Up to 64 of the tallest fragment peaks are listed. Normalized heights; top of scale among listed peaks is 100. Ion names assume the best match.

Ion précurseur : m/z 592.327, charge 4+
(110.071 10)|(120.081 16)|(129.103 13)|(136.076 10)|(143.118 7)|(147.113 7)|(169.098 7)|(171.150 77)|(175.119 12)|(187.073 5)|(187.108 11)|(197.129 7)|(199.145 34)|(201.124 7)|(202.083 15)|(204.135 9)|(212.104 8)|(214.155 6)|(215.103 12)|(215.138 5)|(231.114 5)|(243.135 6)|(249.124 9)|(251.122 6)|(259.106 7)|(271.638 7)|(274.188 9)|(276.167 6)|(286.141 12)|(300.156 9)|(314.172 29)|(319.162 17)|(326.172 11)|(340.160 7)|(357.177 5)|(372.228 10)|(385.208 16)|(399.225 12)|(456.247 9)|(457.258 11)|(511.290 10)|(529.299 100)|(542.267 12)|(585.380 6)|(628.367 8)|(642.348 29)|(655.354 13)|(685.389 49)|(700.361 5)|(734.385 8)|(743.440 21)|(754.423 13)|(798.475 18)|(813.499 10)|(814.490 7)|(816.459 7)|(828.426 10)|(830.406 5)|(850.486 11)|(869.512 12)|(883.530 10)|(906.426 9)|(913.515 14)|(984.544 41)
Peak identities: 175.12 -> y1 +R, 276.17 -> y2 +T, 542.27 -> y4 +HE, 271.64 -> y4 2+, 655.35 -> y5 +L, 754.42 -> y6 +V, 850.49 -> y15 2+, 215.10 -> b2 +VD, 187.11 -> a2, 110.07 -> imm. H
Peptide: VDPNQIPRPIPNASIVLHETR (90%)
Mods: none
Elemental formula: C104H172N32O31
Theoretical neutral mass: 2365.2866 Da
Precursor neutral mass: 2365.279 Da
Stretches of unproven order: V1-D2, P3-I6, P7-I15, H18-E19
Probable second peptide in the scan: VVDALGVPIDGK/2 at m/z 591.84, with 147.11 -> y1, 199.15 -> b2, 204.14 -> y2, 314.17 -> b3, 319.16 -> y3, 385.21 -> b4, 529.30 -> y5, 628.37 -> y6, 685.39 -> y7, 798.48 -> y8, 869.51 -> y9, 984.54 -> y10

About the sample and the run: The proteins underwent trypsin digestion. Fragmented using HCD.